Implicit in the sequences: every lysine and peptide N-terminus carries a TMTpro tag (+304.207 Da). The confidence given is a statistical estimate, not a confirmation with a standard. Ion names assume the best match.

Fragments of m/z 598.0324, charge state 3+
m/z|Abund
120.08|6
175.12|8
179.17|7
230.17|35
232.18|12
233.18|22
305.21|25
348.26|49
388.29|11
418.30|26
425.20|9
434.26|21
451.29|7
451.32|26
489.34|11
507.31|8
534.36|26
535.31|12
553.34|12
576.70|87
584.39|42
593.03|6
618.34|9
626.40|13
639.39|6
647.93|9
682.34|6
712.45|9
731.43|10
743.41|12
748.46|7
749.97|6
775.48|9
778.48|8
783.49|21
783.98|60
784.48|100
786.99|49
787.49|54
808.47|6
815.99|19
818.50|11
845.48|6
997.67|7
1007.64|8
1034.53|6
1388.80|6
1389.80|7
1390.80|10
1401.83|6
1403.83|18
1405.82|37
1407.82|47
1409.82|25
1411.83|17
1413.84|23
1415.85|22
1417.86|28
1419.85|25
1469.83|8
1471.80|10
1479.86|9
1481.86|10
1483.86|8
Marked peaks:
ion	m/z
y1 +K	451.32
y3 +NK	997.67
b1 +E	434.26
b2 +T	535.31
b3 +M(ox)	682.34
b3-CH4SO	618.34
b4-CH4SO	731.43
b5-CH4SO	845.48
a2	507.31
p-CH4SO^3+	576.70
tag ion	305.21
Best hit: ETM(ox)LNKK [90%]
Mods: oxidation on M3 | Intensity explained: 18% | Bond coverage: 5 of 6 | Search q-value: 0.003 | Precursor neutral mass: 1791.075 Da | Residues whose order the peaks leave open: N5-K6

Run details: Sample source (organism): Mus musculus. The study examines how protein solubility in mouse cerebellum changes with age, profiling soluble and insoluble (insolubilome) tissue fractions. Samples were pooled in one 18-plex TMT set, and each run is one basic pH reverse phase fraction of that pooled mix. Tissue fractions separated on short gels, in-gel trypsin digestion, TMT 18-plex labelling, pooling, basic pH RP offline fractionation, then nano C18 RP LC-MS/MS (90 min) on Orbitrap Exploris 480 in data-dependent HCD mode. The sample: run type: fraction series; material: cerebellum; fraction: 20. The digestion used trypsin. These are HCD spectra acquired on Orbitrap Exploris 480.